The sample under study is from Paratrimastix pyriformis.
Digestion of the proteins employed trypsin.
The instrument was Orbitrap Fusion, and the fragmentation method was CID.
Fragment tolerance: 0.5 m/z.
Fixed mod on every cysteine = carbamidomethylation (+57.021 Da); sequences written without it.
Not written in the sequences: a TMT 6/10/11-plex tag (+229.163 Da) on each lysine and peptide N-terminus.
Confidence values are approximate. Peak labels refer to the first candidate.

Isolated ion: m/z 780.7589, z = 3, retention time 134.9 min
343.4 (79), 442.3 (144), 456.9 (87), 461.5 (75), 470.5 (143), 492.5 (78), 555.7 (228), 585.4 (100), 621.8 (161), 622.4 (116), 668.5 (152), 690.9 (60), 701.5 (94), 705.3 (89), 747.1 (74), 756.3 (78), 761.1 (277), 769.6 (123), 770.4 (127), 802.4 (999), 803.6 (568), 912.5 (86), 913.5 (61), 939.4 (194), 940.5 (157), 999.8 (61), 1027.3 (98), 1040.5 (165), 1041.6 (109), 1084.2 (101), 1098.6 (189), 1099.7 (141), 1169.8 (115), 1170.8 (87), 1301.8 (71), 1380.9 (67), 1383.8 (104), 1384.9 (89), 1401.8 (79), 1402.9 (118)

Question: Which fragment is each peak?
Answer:
802.4  y7
803.6  y7 M+1
761.1  b12-H2O++
939.4  y8
1098.6  b8
1040.5  y9
621.8  y11++
668.5  b4
442.3  b2
470.5  y8++
1099.7  b8 M+1
770.4  b12++ or y14-H2O++
1169.8  b9
1041.6  y9 M+1
1383.8  b11-H2O
585.4  b9++
1027.3  b17++
701.5  b11++
1384.9  b11-H2O M+1
705.3  y6
1170.8  b9 M+1
456.9  b6++
912.5  b6
1401.8  b11
343.4  b1
492.5  b7++
913.5  b6 M+1
999.8  y18++

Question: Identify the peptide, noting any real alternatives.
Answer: LVILDEADAMTHPAQFALR (0.99)

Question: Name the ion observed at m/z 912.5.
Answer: m/z 912.5 is identified as b6, representing the first 6 residues (LVILDE), charge 1+.

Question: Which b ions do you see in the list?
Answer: b1, b2, b4, b6, b7, b8, b9, b11 and b17.

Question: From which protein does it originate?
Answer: Replication factor C subunit 5 (PAPYR_3761, A0ABQ8ULH6), residues 144 to 162.